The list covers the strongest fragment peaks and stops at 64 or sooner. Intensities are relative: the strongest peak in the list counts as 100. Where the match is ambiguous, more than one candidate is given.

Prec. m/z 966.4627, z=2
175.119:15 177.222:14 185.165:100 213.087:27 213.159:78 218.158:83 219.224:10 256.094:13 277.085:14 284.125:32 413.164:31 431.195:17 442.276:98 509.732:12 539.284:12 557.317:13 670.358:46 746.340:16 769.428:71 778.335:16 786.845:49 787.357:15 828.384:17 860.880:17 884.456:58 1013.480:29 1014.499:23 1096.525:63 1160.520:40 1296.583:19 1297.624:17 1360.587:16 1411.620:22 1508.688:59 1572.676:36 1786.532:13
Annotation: y1+ +R = 175.119, y4+ +PGL = 442.276, y6+ +NN = 670.358, y7+ +V = 769.428, y8+ +D = 884.456, y10+ +M[+15.9949]E = 1160.520, y14+ = 1572.676, y14++ = 786.845, b2+ +VI = 213.159, y5-NH3+ = 539.284, y14-CH4SO+ = 1508.688, y14-NH3++ = 778.335, a2+ = 185.165, PD internal = 213.087, EM[+15.9949] internal = 277.085, PDA internal = 284.125, PDAE internal = 413.164
Possible identities:
- VIFPDAEM[+15.9949]EDVNNPGLR, probability 99%
Mods: oxidation on M8 | Elemental formula: C83H130N22O29S | Explained intensity: 65% | Backbone bonds with an ion: 8 of 16 | Protein: Mitochondrial tRNA methylthiotransferase CDK5RAP1 (CDK5RAP1, Q96SZ6) | Protein's organism: Homo sapiens

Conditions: Organism of origin: Homo sapiens. The sample: material: cells; extract: streptavidin pull-down of biotinylated proteins. The digestion used trypsin. Acquisition was done on Q Exactive HF. Fragments with a clear isotope pattern were recalculated as singly charged ions.